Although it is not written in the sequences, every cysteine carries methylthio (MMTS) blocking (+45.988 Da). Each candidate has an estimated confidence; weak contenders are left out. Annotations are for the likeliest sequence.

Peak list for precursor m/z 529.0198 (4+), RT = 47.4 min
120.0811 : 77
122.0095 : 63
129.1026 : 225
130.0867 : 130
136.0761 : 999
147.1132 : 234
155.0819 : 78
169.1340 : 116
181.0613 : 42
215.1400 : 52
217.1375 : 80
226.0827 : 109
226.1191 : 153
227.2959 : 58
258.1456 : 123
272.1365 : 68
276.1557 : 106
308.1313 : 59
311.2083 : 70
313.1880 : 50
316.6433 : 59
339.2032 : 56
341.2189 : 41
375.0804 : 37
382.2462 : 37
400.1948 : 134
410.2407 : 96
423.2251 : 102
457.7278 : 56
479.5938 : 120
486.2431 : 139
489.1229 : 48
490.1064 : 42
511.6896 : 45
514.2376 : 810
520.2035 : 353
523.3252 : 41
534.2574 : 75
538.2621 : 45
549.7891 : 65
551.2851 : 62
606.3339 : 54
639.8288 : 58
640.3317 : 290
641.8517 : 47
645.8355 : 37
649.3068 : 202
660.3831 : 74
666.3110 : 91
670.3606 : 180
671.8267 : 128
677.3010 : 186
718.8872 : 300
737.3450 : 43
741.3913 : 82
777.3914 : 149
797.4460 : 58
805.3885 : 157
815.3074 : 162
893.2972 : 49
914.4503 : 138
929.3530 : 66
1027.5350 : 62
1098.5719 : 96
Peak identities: {"147.1132": "y1 +K", "276.1557": "y2 +E", "640.3317": "y6", "777.3914": "y7 +H", "914.4503": "y8 +H", "457.7278": "y8++", "1027.5350": "y9 +I", "1098.5719": "y10 +A", "549.7891": "y10++", "606.3339": "y11++ +I", "641.8517": "y12++ +A", "670.3606": "y13++ +G", "718.8872": "y14++ +P", "479.5938": "y14+++", "272.1365": "b2 +RD", "400.1948": "b3 +Q", "514.2376": "b4 +N", "677.3010": "b5 +Y", "129.1026": "y1-H2O", "130.0867": "y1-NH3", "258.1456": "y2-H2O", "486.2431": "a4", "649.3068": "a5", "155.0819": "int. PG", "226.1191": "int. PGA", "313.1880": "int. GAIA", "339.2032": "int. PGAI", "410.2407": "int. PGAIA", "523.3252": "int. PGAIAI", "136.0761": "immonium Y"}
Best candidate: RDQNYPGAIAIHHPN[-17.0265]VAEK [70%] / none of these [30%]
Neutral mass: 2112.050 Da

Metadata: In terms of species, the sample is from Arabidopsis thaliana. Conditions of this sample: strain: Col-0; material: seedlings, 7-day-old; extract: streptavidin pull-down of biotinylated proteins, on-bead trypsin digest. The peptides result from digestion with trypsin. Spectra from Orbitrap Exploris 480, fragmentation method HCD.